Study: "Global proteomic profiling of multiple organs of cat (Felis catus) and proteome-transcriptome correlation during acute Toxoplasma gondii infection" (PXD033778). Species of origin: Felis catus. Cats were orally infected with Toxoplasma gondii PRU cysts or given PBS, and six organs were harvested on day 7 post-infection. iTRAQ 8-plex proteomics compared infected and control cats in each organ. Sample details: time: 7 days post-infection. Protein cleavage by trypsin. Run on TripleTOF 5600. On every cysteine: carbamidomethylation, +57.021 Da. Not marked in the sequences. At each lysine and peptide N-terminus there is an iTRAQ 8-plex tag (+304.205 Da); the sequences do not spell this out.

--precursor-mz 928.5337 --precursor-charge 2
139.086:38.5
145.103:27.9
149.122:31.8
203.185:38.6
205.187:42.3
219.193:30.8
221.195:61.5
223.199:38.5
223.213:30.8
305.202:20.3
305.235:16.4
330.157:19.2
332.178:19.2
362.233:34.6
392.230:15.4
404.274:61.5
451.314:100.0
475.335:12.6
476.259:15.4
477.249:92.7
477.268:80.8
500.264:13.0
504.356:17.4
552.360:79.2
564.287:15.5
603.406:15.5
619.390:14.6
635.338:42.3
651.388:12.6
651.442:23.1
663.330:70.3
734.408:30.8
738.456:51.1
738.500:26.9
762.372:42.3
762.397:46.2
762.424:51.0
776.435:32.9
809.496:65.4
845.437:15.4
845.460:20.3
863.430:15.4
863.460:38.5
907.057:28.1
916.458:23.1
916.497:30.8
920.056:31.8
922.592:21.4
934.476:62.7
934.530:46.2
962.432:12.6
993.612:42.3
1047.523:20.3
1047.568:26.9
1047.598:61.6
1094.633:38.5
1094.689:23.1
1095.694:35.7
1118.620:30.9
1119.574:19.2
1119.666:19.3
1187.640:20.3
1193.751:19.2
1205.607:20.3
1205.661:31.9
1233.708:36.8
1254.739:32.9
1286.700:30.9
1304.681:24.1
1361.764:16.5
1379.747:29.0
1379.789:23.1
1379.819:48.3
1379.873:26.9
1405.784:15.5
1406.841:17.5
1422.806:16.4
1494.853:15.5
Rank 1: GDWVTALASVTK
Confidence in the match: very high
PTMs: only the fixed ones
Formula: C70[13C]14H138N20[15N]2O24
Calculated mass: 1855.0665 Da
Explained intensity: 43%
Protein: Titin (TTN, A0ABI8A553)
Residues: 21180-21191
Protein's organism: Felis catus
Residues whose order the peaks leave open: none
Identified fragments:
b1 362.233
y1 451.314
b2 477.268
y2 552.360
a3 635.338
y3 651.442
b3 663.330
a4 734.408
y4 738.456
b4 762.397
y5 809.496
b5-H2O 845.437
b5 863.460
b6-H2O 916.497
y6 922.592
b6 934.476
y7 993.612
b7 1047.568
y8 1094.689
b8 1118.620
b9-H2O 1187.640
y9 1193.751
b9 1205.661
b10-H2O 1286.700
y10 1379.819
b11 1405.784
y11 1494.853